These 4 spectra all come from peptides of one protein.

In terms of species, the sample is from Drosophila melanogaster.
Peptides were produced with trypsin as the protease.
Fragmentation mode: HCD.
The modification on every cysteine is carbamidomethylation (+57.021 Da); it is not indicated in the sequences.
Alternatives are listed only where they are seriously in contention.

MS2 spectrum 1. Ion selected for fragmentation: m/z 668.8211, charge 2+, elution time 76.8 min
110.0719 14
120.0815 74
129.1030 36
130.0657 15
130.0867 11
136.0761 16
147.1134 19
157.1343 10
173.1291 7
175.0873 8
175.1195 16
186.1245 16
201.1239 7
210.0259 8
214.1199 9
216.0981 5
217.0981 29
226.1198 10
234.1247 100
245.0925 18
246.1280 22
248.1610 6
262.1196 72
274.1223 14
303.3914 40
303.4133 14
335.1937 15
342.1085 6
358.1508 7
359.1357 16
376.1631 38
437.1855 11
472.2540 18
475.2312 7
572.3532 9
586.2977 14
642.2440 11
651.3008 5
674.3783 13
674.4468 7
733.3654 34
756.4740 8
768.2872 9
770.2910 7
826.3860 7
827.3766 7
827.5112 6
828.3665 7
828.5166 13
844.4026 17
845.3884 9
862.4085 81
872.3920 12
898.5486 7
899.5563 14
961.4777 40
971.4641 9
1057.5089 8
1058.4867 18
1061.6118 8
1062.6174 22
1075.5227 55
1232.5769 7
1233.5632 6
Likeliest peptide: NFNVEFNHSTK [0.99]
Annotation:
immonium H	110.0719
immonium F	120.0815
y1-18	129.1030
y1-17	130.0867
y1	147.1134
NV-28 internal	186.1245
NV internal	214.1199
a2	234.1247
b2-17	245.0925
y2	248.1610
b2	262.1196
y3	335.1937
b3-18	358.1508
b3-17	359.1357
b3	376.1631
y4	472.2540
b4	475.2312
y5	586.2977
y6	733.3654
y7-18	844.4026
y7-17	845.3884
y7	862.4085
y8	961.4777
y9-18	1057.5089
y9-17	1058.4867
y9	1075.5227

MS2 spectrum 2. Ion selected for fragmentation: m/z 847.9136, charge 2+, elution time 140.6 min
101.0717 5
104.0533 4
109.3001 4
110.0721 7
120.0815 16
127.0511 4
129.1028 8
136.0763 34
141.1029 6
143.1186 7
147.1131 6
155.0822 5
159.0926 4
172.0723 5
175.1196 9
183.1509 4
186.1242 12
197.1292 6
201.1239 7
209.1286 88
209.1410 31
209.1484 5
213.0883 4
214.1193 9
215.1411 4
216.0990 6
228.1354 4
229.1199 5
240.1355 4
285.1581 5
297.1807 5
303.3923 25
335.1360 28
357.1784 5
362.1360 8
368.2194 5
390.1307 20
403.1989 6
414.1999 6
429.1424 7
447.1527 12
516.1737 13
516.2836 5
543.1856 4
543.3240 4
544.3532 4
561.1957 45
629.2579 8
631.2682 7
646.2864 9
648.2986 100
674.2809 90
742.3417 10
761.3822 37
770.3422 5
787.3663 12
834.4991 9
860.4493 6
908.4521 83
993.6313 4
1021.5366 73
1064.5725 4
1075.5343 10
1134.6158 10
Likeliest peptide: (pyro)-QDYGNIIFLPGMMGR [0.99]
Annotation:
immonium Q	101.0717
immonium M	104.0533
immonium F	120.0815
immonium Y	136.0763
PG internal	155.0822
GN internal	172.0723
y1	175.1196
NI internal	228.1354
GNI internal	285.1581
YGN internal	335.1360
a3	362.1360
b3	390.1307
b4-18	429.1424
b4	447.1527
b5-18	543.1856
b5	561.1957
y6-17	631.2682
a6	646.2864
y6	648.2986
b6	674.2809
y7	761.3822
b7-17	770.3422
b7	787.3663
y8	908.4521
y9	1021.5366
y10	1134.6158

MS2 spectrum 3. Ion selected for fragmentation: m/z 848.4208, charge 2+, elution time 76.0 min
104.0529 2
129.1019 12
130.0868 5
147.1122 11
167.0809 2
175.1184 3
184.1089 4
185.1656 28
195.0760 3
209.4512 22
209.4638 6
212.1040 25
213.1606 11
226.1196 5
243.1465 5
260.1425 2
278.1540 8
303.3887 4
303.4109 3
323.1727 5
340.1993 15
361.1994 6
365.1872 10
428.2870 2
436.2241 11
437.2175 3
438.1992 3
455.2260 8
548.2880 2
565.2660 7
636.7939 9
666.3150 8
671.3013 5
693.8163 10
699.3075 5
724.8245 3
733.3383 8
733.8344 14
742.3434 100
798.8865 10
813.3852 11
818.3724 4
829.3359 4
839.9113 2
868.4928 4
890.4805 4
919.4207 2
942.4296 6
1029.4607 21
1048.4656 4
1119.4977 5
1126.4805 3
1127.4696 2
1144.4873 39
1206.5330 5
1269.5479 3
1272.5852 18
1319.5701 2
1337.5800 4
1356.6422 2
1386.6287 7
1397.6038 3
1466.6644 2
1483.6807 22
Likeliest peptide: VLPNKDSEFTEASMK [0.99]
Annotation:
immonium M	104.0529
y1-18	129.1019
y1-17	130.0868
y1	147.1122
PN-28 internal	184.1089
a2	185.1656
PN internal	212.1040
b2	213.1606
NK internal	243.1465
y2-18	260.1425
y2	278.1540
PNK internal	340.1993
y3	365.1872
y4	436.2241
PNKD internal	455.2260
y5	565.2660
y11(2+)	636.7939
y6	666.3150
PNKDSE internal	671.3013
y12(2+)	693.8163
y13-18(2+)	733.3383
y13-17(2+)	733.8344
y13(2+)	742.3434
y14(2+)	798.8865
y7	813.3852
prec-17(2+)	839.9113
y8	942.4296
y9	1029.4607
y10-18	1126.4805
y10-17	1127.4696
y10	1144.4873
y11	1272.5852
y12	1386.6287
y13-17	1466.6644
y13	1483.6807

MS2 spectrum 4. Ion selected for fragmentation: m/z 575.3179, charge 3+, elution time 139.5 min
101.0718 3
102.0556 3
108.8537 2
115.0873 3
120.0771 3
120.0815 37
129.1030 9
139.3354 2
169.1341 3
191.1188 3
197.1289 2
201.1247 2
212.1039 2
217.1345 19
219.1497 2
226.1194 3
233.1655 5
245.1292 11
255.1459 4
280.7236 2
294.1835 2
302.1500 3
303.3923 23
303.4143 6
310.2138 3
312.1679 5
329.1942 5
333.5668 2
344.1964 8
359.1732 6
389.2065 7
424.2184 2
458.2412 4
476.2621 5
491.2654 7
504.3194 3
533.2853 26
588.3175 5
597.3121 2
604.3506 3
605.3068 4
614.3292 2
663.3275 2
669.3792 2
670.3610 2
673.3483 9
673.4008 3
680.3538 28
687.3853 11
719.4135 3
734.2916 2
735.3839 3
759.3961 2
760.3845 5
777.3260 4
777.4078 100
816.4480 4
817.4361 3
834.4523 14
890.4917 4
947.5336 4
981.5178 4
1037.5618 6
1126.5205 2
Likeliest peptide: TKNPFVFLPFGFGPR [0.99]
Annotation:
immonium F	120.0815
NP internal	212.1039
PF-28 internal	217.1345
PF internal	245.1292
y2-17	255.1459
PFG internal	302.1500
y3-17	312.1679
y3	329.1942
b3	344.1964
NPF internal	359.1732
y7(2+)	389.2065
b4-17	424.2184
NPFV internal	458.2412
y4	476.2621
PFVF internal	491.2654
y5	533.2853
b5	588.3175
PFVFL internal	604.3506
y6-17	663.3275
b6-18	669.3792
b6-17	670.3610
y6	680.3538
b6	687.3853
y7-17	760.3845
y7	777.4078
b7-18	816.4480
b7	834.4523
y8	890.4917
b8	947.5336
y9	1037.5618

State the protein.
Probable cytochrome P450 12a5, mitochondrial (Cyp12a5, Q9VE01).

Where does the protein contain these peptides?
QDYGNIIFLPGMMGR (83-97), VLPNKDSEFTEASMK (366-380), TKNPFVFLPFGFGPR (466-480), NFNVEFNHSTK (502-512).

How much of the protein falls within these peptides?
The protein has 536 residues and they cover 56 of them (10%).